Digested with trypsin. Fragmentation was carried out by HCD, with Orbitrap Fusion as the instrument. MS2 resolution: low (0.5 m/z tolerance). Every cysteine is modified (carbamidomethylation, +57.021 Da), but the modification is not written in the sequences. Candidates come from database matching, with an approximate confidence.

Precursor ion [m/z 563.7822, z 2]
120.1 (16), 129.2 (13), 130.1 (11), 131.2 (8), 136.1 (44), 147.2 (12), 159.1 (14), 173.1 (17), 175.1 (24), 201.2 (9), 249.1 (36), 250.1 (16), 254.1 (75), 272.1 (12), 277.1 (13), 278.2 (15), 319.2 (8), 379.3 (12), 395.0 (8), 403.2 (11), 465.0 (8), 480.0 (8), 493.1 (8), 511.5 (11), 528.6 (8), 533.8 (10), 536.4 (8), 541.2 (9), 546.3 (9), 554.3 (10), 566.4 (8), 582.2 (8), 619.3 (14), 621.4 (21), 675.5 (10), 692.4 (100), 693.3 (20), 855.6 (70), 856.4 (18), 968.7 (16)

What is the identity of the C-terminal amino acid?
Lysine, written K.

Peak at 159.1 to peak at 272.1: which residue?
The step is 113.0; leucine or isoleucine (L/I) has residue mass 113.1 and matches it.

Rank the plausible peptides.
ASLYANQTMK 0.99

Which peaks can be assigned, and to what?
129.2  y1-H2O
136.1  immonium Y
147.2  y1
159.1  b2
254.1  b3-H2O
272.1  b3
278.2  y2
379.3  y3
621.4  y5
692.4  y6
693.3  y6 isotope
855.6  y7
856.4  y7 isotope
968.7  y8

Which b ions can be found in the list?
b2 and b3.